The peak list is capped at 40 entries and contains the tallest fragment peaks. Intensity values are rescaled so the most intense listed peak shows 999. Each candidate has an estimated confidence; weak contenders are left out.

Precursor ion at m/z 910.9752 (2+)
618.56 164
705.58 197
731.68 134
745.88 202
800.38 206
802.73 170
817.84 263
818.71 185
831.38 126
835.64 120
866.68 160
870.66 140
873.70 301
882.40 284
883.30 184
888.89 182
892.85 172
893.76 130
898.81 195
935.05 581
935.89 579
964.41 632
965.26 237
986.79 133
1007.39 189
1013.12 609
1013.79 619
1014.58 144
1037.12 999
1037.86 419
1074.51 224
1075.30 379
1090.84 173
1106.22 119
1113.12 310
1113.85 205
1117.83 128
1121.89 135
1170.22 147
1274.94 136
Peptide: AGLDVESYLAAIAGGAAGSK
Match probability: 90%
Calculated monoisotopic mass: 1819.9316 Da | Precursor mass error: +2.3 ppm | Explained intensity: 4% | Backbone bonds with an ion: 2 of 19 | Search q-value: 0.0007 | Protein: 6-phosphogluconate dehydrogenase NADP-binding domain-containing protein (SELMODRAFT_137525, D8TDS3) | Position in protein: 213-232 | Taxon: Selaginella moellendorffii | Measured neutral mass: 1819.936 Da | Stretches of unproven order: A1-Y8, A10-K20
Labelled peaks: y11 873.70, y12 986.79

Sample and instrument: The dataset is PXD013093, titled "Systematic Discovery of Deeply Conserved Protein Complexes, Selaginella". Species sampled: Selaginella moellendorffii. Conditions of this sample: run type: fraction series; material: green tissue; extract: native protein extract, size exclusion chromatography; fraction: SEC fraction 26. The proteins underwent trypsin digestion. The experiment used Orbitrap Fusion Lumos as its mass spectrometer. The fragment scans are low resolution (about ±0.5 m/z).